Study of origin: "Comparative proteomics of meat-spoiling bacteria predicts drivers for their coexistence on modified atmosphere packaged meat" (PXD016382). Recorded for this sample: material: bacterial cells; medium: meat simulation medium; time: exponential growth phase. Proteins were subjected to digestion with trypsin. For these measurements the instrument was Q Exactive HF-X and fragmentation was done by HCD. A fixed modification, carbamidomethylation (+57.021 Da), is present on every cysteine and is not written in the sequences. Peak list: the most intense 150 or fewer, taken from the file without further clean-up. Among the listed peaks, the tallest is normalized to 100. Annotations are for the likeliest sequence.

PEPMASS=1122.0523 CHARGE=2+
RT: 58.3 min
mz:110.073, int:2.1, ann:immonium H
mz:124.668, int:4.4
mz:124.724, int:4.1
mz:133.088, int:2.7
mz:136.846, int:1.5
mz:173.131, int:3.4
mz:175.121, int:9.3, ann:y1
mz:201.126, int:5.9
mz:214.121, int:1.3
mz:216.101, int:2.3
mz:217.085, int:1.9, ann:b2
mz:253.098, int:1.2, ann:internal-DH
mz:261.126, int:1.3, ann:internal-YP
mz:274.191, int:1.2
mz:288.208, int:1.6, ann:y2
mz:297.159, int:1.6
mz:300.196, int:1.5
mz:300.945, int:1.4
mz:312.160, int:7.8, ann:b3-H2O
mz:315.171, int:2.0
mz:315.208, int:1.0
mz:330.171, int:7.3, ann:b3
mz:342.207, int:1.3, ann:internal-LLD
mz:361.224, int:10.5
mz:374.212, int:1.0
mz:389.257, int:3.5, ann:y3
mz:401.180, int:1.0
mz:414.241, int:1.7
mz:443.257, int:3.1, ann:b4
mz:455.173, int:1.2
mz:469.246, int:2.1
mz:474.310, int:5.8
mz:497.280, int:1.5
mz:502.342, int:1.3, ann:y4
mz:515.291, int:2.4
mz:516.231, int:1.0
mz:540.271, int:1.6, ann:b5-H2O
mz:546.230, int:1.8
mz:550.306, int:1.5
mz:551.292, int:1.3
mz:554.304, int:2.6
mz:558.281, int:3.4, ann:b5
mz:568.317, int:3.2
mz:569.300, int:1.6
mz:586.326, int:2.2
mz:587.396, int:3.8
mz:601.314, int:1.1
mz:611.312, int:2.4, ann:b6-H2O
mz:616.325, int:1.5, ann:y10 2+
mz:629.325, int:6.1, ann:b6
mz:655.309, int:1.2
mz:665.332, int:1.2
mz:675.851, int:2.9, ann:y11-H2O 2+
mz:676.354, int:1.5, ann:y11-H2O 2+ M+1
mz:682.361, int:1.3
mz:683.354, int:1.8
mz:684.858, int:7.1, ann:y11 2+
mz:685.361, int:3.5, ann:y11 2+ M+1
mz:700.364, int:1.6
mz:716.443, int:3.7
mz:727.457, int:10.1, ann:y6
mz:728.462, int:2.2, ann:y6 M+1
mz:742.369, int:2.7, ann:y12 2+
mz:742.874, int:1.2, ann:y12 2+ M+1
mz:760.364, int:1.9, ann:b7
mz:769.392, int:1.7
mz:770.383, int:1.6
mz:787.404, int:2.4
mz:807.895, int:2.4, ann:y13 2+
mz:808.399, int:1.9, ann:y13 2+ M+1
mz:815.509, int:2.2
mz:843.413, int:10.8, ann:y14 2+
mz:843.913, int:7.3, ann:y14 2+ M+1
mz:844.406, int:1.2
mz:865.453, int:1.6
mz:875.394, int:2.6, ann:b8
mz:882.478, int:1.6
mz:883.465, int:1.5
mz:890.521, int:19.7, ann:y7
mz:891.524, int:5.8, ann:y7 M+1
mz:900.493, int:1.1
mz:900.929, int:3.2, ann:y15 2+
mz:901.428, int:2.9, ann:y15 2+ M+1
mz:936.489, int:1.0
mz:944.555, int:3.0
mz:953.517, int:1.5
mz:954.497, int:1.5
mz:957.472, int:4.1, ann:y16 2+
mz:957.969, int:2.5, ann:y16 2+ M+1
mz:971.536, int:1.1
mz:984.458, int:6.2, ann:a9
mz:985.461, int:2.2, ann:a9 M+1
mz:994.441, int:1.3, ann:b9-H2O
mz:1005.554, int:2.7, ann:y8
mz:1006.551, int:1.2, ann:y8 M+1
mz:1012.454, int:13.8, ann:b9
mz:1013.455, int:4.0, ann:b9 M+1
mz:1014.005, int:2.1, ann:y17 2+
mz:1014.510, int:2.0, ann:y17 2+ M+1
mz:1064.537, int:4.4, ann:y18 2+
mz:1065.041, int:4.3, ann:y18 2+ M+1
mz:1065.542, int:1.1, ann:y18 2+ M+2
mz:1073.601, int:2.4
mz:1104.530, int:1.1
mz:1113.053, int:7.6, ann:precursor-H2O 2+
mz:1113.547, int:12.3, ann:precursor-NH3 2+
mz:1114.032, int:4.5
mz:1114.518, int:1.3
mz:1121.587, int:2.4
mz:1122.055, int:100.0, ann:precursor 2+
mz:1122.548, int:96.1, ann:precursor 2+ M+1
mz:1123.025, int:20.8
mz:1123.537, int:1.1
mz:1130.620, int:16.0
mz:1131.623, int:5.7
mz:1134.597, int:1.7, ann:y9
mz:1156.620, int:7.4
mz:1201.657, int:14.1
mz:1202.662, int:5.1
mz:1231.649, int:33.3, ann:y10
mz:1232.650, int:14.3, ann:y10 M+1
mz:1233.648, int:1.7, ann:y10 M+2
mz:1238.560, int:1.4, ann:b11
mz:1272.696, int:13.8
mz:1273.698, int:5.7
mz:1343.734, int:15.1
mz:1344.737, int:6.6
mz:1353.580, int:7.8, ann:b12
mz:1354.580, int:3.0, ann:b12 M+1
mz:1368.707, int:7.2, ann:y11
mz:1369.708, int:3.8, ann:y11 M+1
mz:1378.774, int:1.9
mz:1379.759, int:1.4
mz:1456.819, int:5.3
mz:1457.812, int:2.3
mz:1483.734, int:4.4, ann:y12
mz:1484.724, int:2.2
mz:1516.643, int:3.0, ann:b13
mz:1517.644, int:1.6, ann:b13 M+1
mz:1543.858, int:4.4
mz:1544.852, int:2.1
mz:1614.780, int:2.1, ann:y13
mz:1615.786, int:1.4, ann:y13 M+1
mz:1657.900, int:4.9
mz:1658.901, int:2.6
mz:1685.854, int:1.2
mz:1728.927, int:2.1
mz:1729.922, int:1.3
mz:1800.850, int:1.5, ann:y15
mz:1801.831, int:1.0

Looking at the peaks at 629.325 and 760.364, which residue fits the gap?
The residue matching the gap of 131.039 is methionine (M), residue mass 131.040.

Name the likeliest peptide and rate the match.
DTLLDAMDHPEDYPQLTIR - confident
Further peaks fit a co-eluting peptide: TVVNTANSLAAAGEEVEIISVR, 2+, precursor 1122.11. Ions: b2 201.126, y2 274.191, b3 300.196, y3 361.224, b4 414.241, y4 474.310, b5 515.291, b6 586.326, y5 587.396, y6 716.443, b8 787.404, y7 815.509, b9 900.493, y8 944.555, b10 971.536, y9 1073.601, y10 1130.620, y11 1201.657, y12 1272.696, y13 1343.734, y14 1456.819, y15 1543.858, y16 1657.900, y17 1728.927